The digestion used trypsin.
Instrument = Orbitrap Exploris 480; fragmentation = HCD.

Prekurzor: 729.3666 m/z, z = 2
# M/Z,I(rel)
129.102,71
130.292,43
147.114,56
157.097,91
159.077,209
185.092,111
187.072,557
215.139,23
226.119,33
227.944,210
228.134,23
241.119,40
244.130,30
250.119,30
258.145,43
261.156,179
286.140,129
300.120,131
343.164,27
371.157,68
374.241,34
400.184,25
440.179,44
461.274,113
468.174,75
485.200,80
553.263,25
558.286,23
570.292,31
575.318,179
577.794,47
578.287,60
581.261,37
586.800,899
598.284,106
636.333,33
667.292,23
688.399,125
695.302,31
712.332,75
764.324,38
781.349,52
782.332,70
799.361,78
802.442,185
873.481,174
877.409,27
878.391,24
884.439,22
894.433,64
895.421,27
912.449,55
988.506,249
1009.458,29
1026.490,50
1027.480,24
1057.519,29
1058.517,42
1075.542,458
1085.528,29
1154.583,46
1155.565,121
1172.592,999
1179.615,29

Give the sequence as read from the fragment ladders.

The neutral mass is 1456.719 Da for the 2+ precursor at m/z 729.3666.

The y-ion series, read from the C-terminus, with a start of 19.018 (water plus a proton):
y1 147.114: +128.096 = K
y2 261.156: +114.042 = N
y3 374.241: +113.085 = L/I
y4 461.274: +87.033 = S
y5 575.318: +114.044 = N
y6 688.399: +113.081 = L/I
y7 802.442: +114.043 = N
y8 873.481: +71.039 = A
y9 988.506: +115.025 = D
y10 1075.542: +87.036 = S
y11 1172.592: +97.050 = P
Spacing between the final y ion and MH+: 285.13 = perhaps E + R, or V + W (order unknown)

Stepping through the b ions from the N-terminus, beginning from a proton (1.007):
b(n) 187.072: +186.065 = perhaps W, or A + D, or E + G (order unknown)
b(n) 286.140: +99.068 = V

From these steps alone: <gap 186.065>VPSDANLNSLNK. I and L are not distinguished.

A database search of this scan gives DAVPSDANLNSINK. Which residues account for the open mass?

186.065 Da is DA, whose residues add up to 186.064.
The whole peptide comes to 1456.716 Da, against 1456.719 measured.

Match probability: 0.99
Peaks accounted for: 147.114 [y(1)] | 261.156 [y(2)] | 374.241 [y(3)] | 461.274 [y(4)] | 575.318 [y(5)] | 688.399 [y(6)] | 802.442 [y(7)] | 873.481 [y(8)] | 988.506 [y(9)] | 1075.542 [y(10)] | 1172.592 [y(11)] | 586.800 [y(11)^2] | 636.333 [y(12)^2] | 187.072 [b(2)] | 286.140 [b(3)] | 129.102 [y(1)-H2O] | 244.130 [y(2)-NH3] | 558.286 [y(5)-NH3] | 1057.519 [y(10)-H2O] | 1058.517 [y(10)-NH3] | 1154.583 [y(11)-H2O] | 1155.565 [y(11)-NH3] | 577.794 [y(11)-H2O^2] | 578.287 [y(11)-NH3^2] | 159.077 [a(2)] | 258.145 [a(3)] | 157.097 [PS-CO internal] | 185.092 [PS internal] | 228.134 [NL internal] | 300.120 [PSD internal] | 371.157 [PSDA internal] | 485.200 [PSDAN internal] | 598.284 [PSDANL internal]